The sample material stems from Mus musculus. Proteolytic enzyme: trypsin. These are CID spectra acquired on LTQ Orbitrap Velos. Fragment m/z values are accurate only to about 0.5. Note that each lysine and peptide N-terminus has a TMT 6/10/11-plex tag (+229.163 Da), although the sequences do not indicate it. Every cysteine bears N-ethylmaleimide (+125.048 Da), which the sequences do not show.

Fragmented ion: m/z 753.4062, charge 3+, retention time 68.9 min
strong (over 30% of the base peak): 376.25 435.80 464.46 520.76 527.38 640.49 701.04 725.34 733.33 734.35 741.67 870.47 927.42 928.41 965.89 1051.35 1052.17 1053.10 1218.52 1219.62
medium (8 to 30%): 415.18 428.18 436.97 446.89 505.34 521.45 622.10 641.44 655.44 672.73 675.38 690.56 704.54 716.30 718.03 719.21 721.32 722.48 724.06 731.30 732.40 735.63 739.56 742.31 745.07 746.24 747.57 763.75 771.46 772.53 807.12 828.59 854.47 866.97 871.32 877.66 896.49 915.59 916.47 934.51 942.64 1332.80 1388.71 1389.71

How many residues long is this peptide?
16 residues in total.

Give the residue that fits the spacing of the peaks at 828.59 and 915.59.
Gap of 87.00 observed, consistent with residue mass 87.03 for serine (S).

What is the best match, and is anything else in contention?
1) VVVLMGSTSDLGHCEK	0.99

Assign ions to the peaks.
ion	m/z
y(3)	733.33
y(4)^2	435.80
y(5)	927.42
y(3) 13C	734.35
y(15)^2	965.89
y(5) 13C	928.41
b(4)	640.49
b(10)	1218.52
b(3)	527.38
y(6)^2	520.76
y(4)	870.47
y(1)	376.25
y(5)^2	464.46
b(7)	915.59
b(5)	771.46
y(2)	505.34
precursor-H2O^3	747.57
b(4) 13C	641.44
y(4) 13C	871.32
y(9)^2	672.73
b(14)^2	877.66
y(8)^2	622.10
b(6)	828.59
b(2)	428.18
b(12)	1388.71
y(3)-NH3 or y(10)^2	716.30

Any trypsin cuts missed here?
No site was missed.